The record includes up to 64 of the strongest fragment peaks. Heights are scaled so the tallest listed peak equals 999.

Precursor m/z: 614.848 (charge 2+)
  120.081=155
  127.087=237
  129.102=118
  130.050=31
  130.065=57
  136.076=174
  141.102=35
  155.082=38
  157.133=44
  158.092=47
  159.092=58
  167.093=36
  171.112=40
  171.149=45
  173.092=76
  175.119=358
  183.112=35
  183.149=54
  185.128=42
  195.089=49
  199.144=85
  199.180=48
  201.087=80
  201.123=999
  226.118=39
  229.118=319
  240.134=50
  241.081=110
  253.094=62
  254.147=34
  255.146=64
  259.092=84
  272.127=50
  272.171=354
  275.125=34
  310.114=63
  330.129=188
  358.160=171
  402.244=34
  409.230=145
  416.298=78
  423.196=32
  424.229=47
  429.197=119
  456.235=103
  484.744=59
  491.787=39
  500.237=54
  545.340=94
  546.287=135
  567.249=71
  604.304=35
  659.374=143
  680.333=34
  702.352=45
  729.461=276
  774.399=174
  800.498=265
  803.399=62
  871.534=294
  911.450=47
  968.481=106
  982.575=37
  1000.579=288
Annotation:
* 201.12 = a2
* 175.12 = y1
* 229.12 = b2
* 871.53 = y8
* 1000.58 = y9
* 729.46 = y6
* 800.50 = y7
* 358.16 = b3
* 429.20 = b4
* 545.34 = y4
* 201.09 = EA internal
* 416.30 = y3
* 173.09 = EA-28 internal
* 500.24 = b5
* 158.09 = y1-17
* 157.13 = AI-28 internal
* 185.13 = AI internal
* 491.79 = y9-18^2
* 982.58 = y9-18
ID: DIEAAIAEIKR
Match confidence: 99%
Mods: none
Molecular formula: C53H93N15O18
Monoisotopic mass: 1227.6823 Da
Intensity explained: 50%
Protein: Coatomer subunit beta (PTSG_00644, F2TX28)
Location: 471-481
Neutral mass: 1227.681 Da
Residues the ladder does not order: D1-I2, I6-A7, I9-K10

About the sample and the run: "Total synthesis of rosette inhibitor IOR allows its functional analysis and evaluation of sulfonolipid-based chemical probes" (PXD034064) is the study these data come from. Protease: trypsin.